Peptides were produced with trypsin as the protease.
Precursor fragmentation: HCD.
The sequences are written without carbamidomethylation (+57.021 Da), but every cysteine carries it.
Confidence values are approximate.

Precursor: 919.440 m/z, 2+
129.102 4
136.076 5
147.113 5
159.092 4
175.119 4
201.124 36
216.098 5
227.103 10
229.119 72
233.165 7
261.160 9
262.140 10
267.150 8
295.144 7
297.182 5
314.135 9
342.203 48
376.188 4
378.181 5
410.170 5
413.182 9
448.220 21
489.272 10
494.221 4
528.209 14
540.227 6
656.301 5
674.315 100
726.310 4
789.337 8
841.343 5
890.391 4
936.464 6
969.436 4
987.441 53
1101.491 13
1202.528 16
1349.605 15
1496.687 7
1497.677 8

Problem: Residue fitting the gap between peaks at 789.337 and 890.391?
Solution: They sit 101.054 apart, and that matches threonine (T) (residue mass 101.048).

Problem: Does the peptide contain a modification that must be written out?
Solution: No reportable modification.

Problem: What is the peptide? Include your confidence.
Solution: {"DLLFFTNPTDPEWDK": 0.99}

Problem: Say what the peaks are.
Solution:
y1-H2O	129.102
y1	147.113
immonium W	159.092
a2	201.124
int(TN)	216.098
int(PE)	227.103
b2	229.119
int(LF-CO)	233.165
int(LF)	261.160
y2	262.140
int(FF-CO)	267.150
int(FF)	295.144
int(PTD)	314.135
b3	342.203
int(PEW)	413.182
y3	448.220
b4	489.272
y8(2+)	494.221
int(DPEW)	528.209
int(PTDPE)	540.227
y5-H2O	656.301
y5	674.315
int(PTDPEW)	726.310
y6	789.337
y7	890.391
y8-H2O	969.436
y8	987.441
y9	1101.491
y10	1202.528
y11	1349.605

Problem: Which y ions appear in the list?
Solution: y1, y2, y3, y5, y6, y7, y8, y9, y10 and y11.

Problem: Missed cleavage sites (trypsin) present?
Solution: Missed cleavages: none.

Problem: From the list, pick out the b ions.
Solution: b2, b3 and b4.

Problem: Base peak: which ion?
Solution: That's y5 at m/z 674.315, in other words the last 5 residues (PEWDK), charge 1+.